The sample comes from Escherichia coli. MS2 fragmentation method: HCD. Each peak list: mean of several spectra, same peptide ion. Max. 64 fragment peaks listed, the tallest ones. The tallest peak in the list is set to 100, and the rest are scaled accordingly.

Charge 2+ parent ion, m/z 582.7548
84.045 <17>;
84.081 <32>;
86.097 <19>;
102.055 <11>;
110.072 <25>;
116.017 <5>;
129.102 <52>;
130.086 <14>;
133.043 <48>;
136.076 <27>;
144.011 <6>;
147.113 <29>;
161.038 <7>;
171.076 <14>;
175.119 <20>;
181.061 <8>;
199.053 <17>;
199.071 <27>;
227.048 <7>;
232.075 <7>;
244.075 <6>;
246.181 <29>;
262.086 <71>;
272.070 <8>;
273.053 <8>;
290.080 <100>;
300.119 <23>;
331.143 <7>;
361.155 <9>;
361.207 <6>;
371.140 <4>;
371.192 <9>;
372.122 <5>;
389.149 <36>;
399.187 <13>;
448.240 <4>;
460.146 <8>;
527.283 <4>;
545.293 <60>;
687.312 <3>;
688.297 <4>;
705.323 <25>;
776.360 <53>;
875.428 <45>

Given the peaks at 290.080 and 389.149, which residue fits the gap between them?
The peaks are 99.069 apart, matching valine (V) with residue mass 99.068.

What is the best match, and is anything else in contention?
C[Carbamidomethyl]EVAC[Carbamidomethyl]PSDVK
Confidence in the match: 99%
Could also be: none

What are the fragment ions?
| m/z | ion |
|---|---|
| 84.045 | immonium E-H2O |
| 84.081 | immonium K-NH3 |
| 102.055 | immonium E |
| 129.102 | y1-H2O |
| 130.086 | y1-NH3 |
| 133.043 | a1 |
| 147.113 | y1 |
| 232.075 | internal AC[Carbamidomethyl] |
| 246.181 | y2 |
| 262.086 | a2 |
| 272.070 | b2-H2O |
| 290.080 | b2 |
| 300.119 | internal PSD |
| 331.143 | internal VAC[Carbamidomethyl] |
| 361.155 | a3 |
| 361.207 | y3 |
| 371.140 | b3-H2O |
| 389.149 | b3 |
| 399.187 | internal PSDV |
| 448.240 | y4 |
| 460.146 | internal C[Carbamidomethyl]PSD |
| 527.283 | y5-H2O |
| 545.293 | y5 |
| 687.312 | y6-H2O |
| 688.297 | y6-NH3 |
| 705.323 | y6 |
| 776.360 | y7 |
| 875.428 | y8 |